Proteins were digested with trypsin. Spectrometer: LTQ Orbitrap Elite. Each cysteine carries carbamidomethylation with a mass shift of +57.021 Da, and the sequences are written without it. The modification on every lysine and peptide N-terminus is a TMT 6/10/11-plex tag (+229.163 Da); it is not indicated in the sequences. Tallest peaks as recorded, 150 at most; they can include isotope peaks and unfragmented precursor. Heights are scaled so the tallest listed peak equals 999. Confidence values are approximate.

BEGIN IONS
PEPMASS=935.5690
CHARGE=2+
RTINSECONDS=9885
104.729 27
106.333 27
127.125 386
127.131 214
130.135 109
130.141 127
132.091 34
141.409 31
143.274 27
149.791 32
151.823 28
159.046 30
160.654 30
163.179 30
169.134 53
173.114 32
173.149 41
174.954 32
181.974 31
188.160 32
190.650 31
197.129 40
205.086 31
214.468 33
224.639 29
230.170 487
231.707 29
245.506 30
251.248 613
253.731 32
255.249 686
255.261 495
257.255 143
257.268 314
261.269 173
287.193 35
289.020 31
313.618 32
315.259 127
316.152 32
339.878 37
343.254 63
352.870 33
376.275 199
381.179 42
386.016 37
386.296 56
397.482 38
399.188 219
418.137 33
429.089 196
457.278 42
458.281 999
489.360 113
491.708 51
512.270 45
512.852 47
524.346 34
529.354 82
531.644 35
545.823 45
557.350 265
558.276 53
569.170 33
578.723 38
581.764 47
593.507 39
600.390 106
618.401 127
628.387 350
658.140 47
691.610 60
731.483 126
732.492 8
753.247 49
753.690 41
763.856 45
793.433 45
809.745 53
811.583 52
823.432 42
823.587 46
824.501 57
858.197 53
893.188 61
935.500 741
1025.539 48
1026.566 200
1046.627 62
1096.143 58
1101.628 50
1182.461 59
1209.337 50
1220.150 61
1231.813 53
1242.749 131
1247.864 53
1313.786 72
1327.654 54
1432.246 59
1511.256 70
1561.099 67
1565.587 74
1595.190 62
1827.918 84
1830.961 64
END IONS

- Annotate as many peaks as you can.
  reporter ion 127.125 | reporter ion 127.131 | reporter ion 130.135 | reporter ion 130.141 | whole tag 230.170 | a1 315.259 | int(SDI) 316.152 | b1 343.254 | y1 376.275 | int(PVSD) 399.188 | b2 458.281 | y2 489.360 | int(PVSDI) 512.270 | a3 529.354 | b3 557.350 | y3-H2O 600.390 | y3 618.401 | b4 628.387 | y4 731.483 | y4 isotope 732.492 | b6 824.501 | b8 1026.566 | y7 1046.627 | y9 1242.749 | y10 1313.786

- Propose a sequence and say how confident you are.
  * LDVAPVSDIIEIK (0.99)

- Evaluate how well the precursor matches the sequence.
  The calculated m/z equals 935.5687; accordingly, the error equals +0.3 ppm.